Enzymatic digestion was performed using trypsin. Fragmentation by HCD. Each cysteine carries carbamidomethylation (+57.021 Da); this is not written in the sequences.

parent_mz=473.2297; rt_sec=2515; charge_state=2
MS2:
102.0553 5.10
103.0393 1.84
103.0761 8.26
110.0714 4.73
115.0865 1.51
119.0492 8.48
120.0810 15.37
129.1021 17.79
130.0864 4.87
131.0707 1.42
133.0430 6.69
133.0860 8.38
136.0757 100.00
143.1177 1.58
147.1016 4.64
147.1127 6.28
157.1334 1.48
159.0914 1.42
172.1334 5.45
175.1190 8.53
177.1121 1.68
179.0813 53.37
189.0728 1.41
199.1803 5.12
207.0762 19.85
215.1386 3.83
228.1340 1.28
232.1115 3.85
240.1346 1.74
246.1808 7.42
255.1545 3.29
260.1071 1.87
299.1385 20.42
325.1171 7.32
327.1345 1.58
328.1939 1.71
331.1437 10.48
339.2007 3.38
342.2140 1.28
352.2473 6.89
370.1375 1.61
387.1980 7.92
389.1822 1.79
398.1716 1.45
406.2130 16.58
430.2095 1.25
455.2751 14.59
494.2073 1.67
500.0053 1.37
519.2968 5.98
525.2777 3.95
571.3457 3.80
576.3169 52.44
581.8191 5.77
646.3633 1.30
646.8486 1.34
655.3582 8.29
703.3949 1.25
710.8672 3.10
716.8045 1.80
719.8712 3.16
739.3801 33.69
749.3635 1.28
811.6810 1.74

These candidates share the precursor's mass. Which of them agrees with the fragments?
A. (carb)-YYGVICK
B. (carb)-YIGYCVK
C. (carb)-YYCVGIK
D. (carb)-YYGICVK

Option: D; peptide: (carb)-YYGICVK. A count of matched b and y ions gives 6 for A, 5 for B, 5 for C and 8 for D.

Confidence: almost certain
Marked peaks:
  129.1021 y1-18
  130.0864 y1-17
  133.0430 C(cam) immonium
  136.0757 Y immonium
  147.1127 y1
  179.0813 a1
  207.0762 b1
  232.1115 internal-CV-28
  246.1808 y2
  260.1071 internal-CV
  331.1437 internal-GIC
  370.1375 b2
  389.1822 y3-17
  406.2130 y3
  430.2095 internal-GICV
  494.2073 internal-YGIC
  519.2968 y4
  576.3169 y5
  739.3801 y6